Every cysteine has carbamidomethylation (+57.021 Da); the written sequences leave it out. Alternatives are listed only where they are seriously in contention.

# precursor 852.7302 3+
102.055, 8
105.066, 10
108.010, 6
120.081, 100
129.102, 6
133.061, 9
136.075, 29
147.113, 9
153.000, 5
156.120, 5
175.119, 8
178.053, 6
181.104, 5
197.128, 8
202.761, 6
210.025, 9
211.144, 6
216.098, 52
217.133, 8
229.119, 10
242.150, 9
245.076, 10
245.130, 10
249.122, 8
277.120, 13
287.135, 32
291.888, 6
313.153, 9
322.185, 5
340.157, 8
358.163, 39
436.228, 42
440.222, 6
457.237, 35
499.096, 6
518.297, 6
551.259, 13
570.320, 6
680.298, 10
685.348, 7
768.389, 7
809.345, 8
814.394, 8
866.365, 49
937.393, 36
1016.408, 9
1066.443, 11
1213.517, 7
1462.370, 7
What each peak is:
mz,ion
133.061,y1
436.228,y3
551.259,y4
680.298,y5
809.345,y6
866.365,y7
937.393,y8
1066.443,y9
1213.517,y10
216.098,b2
287.135,b3
457.237,b5
570.320,b6
685.348,b7
814.394,b8
340.157,b4-H2O
440.222,b5-NH3
229.119,internal ID
242.150,internal AAV
245.076,internal DE
249.122,internal TF
277.120,internal FE
358.163,internal IDE
102.055,immonium E
120.081,immonium F
Possible sequences: {"SQAAVIDEIVDTTFEAGEEDFRN": "very high"}
Chemical formula: C109H166N28O43 | Calculated monoisotopic mass: 2555.1664 Da | Precursor mass error: +0.9 ppm | Cleavages seen: 15 of 22 | Protein: Cation channel sperm-associated protein 1 (CATSPER1, Q8NEC5) | Neutral mass: 2555.169 Da

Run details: Organism(s): Homo sapiens. Experimental condition: material: ejaculated spermatozoa. Peptide fragmentation: HCD.